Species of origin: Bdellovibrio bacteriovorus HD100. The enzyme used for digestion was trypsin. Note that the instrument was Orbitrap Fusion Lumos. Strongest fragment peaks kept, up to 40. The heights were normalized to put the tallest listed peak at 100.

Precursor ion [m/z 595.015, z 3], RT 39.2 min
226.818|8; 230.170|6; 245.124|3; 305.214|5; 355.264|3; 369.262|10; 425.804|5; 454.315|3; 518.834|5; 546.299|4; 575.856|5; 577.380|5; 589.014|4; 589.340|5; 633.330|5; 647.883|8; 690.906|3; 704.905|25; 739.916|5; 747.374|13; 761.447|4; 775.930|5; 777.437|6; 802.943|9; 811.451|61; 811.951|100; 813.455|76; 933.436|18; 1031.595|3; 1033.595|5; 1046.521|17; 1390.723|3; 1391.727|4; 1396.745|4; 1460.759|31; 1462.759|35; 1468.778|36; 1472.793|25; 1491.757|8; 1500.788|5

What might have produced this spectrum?
[TMTpro]-K[TMTpro]IGENSGNISR
Conf.: 99%

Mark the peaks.
245.12: y2-NH3; 305.21: intact tag; 369.26: b1++; 425.80: b2++; 454.32: b3++; 518.83: b4++; 546.30: y5; 575.86: b5++; 589.01: parent-H2O+++; 589.34: parent-NH3+++; 633.33: y6; 647.88: b7++; 704.91: b8++; 747.37: y7; 761.45: b9++; 933.44: y9; 1046.52: y10